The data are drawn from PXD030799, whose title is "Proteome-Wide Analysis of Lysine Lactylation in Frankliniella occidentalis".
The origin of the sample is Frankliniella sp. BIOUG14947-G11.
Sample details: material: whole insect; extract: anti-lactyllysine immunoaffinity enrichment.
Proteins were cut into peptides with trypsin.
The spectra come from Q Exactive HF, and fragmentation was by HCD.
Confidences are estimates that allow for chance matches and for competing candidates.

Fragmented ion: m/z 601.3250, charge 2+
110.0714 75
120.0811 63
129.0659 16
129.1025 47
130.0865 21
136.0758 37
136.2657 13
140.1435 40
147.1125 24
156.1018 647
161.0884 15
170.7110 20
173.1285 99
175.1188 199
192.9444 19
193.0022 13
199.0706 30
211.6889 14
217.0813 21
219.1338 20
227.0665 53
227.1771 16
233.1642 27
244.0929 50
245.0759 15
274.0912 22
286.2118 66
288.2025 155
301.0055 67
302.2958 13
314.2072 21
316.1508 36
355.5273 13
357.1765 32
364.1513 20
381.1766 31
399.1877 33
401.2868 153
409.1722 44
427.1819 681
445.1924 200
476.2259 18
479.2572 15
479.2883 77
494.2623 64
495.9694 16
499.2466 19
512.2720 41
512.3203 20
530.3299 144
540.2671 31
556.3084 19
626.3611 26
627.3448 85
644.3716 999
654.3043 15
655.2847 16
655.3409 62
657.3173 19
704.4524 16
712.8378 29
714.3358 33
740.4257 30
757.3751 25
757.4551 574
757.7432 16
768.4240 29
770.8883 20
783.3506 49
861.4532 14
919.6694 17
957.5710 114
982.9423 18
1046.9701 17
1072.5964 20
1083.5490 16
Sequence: EDK[Lactyl]INELLR, 90%
PTMs: lactylation on K3
Elemental formula: C51H88N14O19
Precursor error: +0.4 ppm
Bond coverage: 8 of 8
Neutral mass: 1200.635 Da
Identified fragments: 644.37 y5; 427.18 b3-H2O; 757.46 y6; 445.19 b3; 175.12 y1; 288.20 y2; 401.29 y3; 530.33 y4; 957.57 y7; 627.34 y5-NH3; 479.29 y7²⁺; 286.21 int K[Lactyl]I-CO; 227.07 b2-H2O; 244.09 int NE; 783.35 b6-H2O; 316.15 int DK[Lactyl]; 357.18 int INE; 540.27 b4-H2O; 740.43 y6-NH3; 626.36 y5-H2O; 314.21 int K[Lactyl]I; 217.08 a2; 1072.60 y8; 512.32 y4-H2O; 227.18 int LL; 245.08 b2; 654.30 b5-H2O